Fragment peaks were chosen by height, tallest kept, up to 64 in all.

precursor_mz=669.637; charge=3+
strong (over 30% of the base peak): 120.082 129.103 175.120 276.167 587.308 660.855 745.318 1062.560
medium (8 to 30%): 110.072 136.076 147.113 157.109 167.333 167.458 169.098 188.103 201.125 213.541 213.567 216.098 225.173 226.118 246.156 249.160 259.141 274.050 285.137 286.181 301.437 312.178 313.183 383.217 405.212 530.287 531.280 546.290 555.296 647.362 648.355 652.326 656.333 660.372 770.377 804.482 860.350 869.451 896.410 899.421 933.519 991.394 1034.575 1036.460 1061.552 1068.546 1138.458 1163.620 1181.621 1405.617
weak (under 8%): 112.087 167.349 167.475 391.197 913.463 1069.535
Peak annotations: {"175.120": "y1", "587.308": "y5", "120.082": "imm(F)", "216.098": "b2", "188.103": "a2", "1138.458": "y9", "1405.617": "y12", "157.109": "y1-H2O", "991.394": "y8", "110.072": "imm(H)", "246.156": "y2", "869.451": "b9", "383.217": "y3", "770.377": "b8", "530.287": "y4", "896.410": "y16++", "112.087": "imm(R-NH3)"}
Match: NTGSNKPAVFM[Oxidation]D[Dehydrated]C[Carbamidomethyl]GFHAR, strong, 90%
Formula: C85H127N27O26S2
Monoisotopic mass: 2005.8887 Da
Matched intensity: 26%
Backbone bonds with an ion: 10 of 17
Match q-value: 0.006
Protein: Carboxypeptidase B (cpb1, F1QJN9)
Organism: Danio rerio
Measured neutral mass: 2005.889 Da

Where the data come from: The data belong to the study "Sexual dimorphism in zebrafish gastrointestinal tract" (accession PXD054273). Derived from Danio rerio. Recorded for this sample: material: gastrointestinal tract. Proteolysis: trypsin. Instrument: Q Exactive HF (fragmentation by HCD).